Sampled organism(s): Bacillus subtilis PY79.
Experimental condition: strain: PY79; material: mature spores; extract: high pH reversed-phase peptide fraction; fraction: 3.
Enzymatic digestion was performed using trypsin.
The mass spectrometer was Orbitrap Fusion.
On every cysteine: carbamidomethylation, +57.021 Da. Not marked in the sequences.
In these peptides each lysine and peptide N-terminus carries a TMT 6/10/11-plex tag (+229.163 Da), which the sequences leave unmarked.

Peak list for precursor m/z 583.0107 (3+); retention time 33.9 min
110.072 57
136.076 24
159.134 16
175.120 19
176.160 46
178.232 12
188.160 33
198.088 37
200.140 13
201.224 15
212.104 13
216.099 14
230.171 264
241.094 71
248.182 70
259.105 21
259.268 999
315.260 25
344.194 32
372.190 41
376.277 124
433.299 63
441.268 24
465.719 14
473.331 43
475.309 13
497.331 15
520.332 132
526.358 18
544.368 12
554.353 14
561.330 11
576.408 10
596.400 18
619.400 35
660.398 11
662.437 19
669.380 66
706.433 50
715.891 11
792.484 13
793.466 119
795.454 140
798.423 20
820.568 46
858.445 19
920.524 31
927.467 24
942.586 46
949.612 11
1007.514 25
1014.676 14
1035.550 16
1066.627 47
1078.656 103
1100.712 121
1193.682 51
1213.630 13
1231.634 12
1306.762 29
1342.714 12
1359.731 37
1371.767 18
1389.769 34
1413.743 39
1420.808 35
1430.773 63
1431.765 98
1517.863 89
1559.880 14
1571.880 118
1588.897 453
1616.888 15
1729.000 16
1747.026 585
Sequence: PNIDEESKK (0.90)
Modified residues: only the fixed ones; Formula: C68[13C]12H134N15[15N]3O24; Precursor mass error: -1.7 ppm; Share of listed intensity explained: 29%; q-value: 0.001; From protein: Small ribosomal subunit protein bS6 (rpsF, P21468); Location: 12-20; Protein's organism: Bacillus subtilis; Order taken from the database: S7-K8
Peak labels:
376.277  y1
820.568  y3
949.612  y4
475.309  y4(2+)
1078.656  y5
1193.682  y6
1306.762  y7
1420.808  y8
441.268  b2
554.353  b3
669.380  b4
798.423  b5
927.467  b6
1371.767  b8
526.358  a3
1747.026  prec
230.171  tag ion